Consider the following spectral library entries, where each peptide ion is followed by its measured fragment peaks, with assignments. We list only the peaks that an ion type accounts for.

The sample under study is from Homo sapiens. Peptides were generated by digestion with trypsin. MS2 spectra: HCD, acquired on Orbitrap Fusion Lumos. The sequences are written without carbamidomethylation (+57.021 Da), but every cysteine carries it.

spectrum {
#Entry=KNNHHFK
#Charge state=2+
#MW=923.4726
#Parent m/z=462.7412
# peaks
101.107 | 0.10 a1+;
110.071 | 0.29 immonium H;
120.080 | 0.21 immonium F;
129.102 | 1.00 y1-H2O+;
130.086 | 0.28 y1-NH3+;
147.112 | 0.64 y1+;
275.123 | 0.08 internal HH;
285.132 | 0.14 internal HF;
294.181 | 0.30 y2+;
316.157 | 0.12 b5++;
389.691 | 0.07 b6++;
398.694 | 0.12 y6++;
431.237 | 0.25 y3+;
453.743 | 0.13 precursor-H2O++;
454.232 | 0.36 precursor-NH3++;
477.217 | 0.11 b4-NH3+;
494.246 | 0.19 b4+;
568.294 | 0.10 y4+;
603.308 | 0.09 a5+;
614.277 | 0.13 b5-NH3+;
631.304 | 0.21 b5+;
682.340 | 0.10 y5+;
761.339 | 0.08 b6-NH3+;
778.364 | 0.13 b6+;
779.363 | 0.20 y6-NH3+;
796.381 | 0.45 y6+
}
Reliability: 0.99

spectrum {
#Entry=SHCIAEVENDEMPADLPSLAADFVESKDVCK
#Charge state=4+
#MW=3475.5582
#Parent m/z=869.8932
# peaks
284.122 | 1.00 internal PAD;
285.131 | 0.14 b5++;
298.176 | 0.06 internal LPS;
307.143 | 0.14 y2+;
359.120 | 0.17 internal END;
369.212 | 0.41 internal PSLA;
385.122 | 0.25 b3+;
397.208 | 0.33 internal PADL;
406.211 | 0.10 y3+;
498.215 | 0.18 b4+;
521.238 | 0.08 y4+;
555.273 | 0.09 internal PSLAAD;
569.239 | 0.25 b5+;
578.245 | 0.14 b10++;
649.322 | 0.10 y5+;
688.012 | 0.12 y19+++;
698.289 | 0.45 b6+;
797.358 | 0.53 b7+;
824.904 | 0.07 y15-NH3++;
833.421 | 0.53 y15++;
865.413 | 0.17 y7+;
926.394 | 0.23 b8+;
947.458 | 0.10 y17++;
964.465 | 0.13 y8+;
982.997 | 0.08 y18++;
1031.500 | 0.57 y19++;
1111.538 | 0.18 y9+;
1284.521 | 0.33 b11+;
1297.604 | 0.22 y11+;
1368.649 | 0.23 y12+;
1665.789 | 0.56 y15+
}
Reliability: 0.99